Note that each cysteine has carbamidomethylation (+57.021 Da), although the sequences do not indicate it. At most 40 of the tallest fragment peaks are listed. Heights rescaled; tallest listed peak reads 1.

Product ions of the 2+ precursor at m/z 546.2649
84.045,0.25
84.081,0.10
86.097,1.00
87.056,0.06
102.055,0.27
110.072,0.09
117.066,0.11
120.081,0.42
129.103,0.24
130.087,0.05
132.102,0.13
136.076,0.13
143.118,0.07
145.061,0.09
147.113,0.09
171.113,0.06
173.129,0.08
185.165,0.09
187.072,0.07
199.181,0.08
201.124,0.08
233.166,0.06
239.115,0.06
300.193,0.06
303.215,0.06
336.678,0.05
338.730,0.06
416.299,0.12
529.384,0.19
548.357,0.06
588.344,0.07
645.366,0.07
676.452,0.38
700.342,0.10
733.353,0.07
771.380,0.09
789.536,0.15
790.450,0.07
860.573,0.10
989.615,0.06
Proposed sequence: VADAMMGQGVI
Estimated probability: 60%
Runners-up: anything else - 40%
Precursor neutral mass: 1090.515 Da
Ions assigned: Imm-Q-NH3 84.05; Imm-L/I 86.10; y1 132.10; a2 143.12; b2 171.11

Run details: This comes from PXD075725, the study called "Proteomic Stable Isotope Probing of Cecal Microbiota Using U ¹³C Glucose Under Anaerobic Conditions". Sample conditions: organism: mouse cecal microbiota; treatment: 100% U-13C glucose labelling; medium: deoxygenated M9 medium with 0.3 g/L sodium thioglycolate; setting: anaerobic incubation. Digestion was done with trypsin. MS2 spectra: HCD, acquired on Orbitrap Fusion Lumos.